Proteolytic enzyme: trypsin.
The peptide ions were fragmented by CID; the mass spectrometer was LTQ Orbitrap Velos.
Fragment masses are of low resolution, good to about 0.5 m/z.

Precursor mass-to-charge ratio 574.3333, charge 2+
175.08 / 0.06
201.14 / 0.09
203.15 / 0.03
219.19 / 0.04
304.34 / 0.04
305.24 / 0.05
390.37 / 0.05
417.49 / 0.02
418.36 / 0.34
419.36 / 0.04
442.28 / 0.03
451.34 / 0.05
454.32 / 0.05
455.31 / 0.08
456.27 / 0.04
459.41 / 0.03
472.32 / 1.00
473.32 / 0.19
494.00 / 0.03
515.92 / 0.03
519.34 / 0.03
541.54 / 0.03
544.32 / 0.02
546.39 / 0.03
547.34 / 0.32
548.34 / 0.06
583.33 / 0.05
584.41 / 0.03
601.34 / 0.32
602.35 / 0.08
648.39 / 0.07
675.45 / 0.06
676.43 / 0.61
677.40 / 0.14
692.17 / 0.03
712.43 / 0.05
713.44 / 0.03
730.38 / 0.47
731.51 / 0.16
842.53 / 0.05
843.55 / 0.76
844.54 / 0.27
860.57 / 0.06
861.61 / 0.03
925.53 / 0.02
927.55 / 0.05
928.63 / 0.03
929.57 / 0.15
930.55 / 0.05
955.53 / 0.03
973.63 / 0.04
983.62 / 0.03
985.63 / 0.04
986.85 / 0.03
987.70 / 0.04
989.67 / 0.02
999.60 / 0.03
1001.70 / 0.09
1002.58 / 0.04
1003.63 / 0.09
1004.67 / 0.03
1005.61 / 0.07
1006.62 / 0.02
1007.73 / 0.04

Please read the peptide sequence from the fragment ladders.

The precursor, m/z 574.3333 with charge state 2+, has neutral mass 1146.652 Da.

y series, reading in from the C-terminus, initial value water plus a proton (19.018):
y1 175.08: +156.06 = R
y 472.32: +297.24 = a gap that may be C(+57.02) + H (this step gives no order)
y 601.34: +129.02 = E
y 730.38: +129.04 = E
Step from the last y ion to MH+: 417.28 = L/I with the terminal +304.21

Take a proton (1.007) as the start and read the b series from the N-terminus:
b1 418.36: +417.35 = L/I with the terminal +304.21
b2 547.34: +128.98 = E
b3 676.43: +129.09 = E
b5 860.57: +184.14 = a gap that may be A + L/I, or P + S (this step gives no order)
b6 973.63: +113.06 = L/I
Whole peptide (MH+, less water) minus the last b ion: 156.02 = R

These singly charged ions give only part of the sequence: (itraq8)-LEE<184.14>LR. Each L may be isoleucine.

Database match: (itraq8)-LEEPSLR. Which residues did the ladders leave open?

Gap 184.14 -> PS (184.085)
The whole peptide comes to 1146.655 Da, against 1146.652 measured.

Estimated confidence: 99%
Fragment ions: 175.08 (y(1)), 472.32 (y(4)), 601.34 (y(5)), 730.38 (y(6)), 418.36 (b(1)), 547.34 (b(2)), 676.43 (b(3)), 860.57 (b(5)), 973.63 (b(6)), 454.32 (y(4)-H2O), 455.31 (y(4)-NH3), 583.33 (y(5)-H2O), 712.43 (y(6)-H2O), 842.53 (b(5)-H2O), 955.53 (b(6)-H2O), 390.37 (a(1)), 519.34 (a(2)), 648.39 (a(3)), 419.36 (b(1) 13C), 473.32 (y(4) 13C), 548.34 (b(2) 13C), 602.35 (y(5) 13C), 677.40 (b(3) 13C), 731.51 (y(6) 13C), 861.61 (b(5) 13C)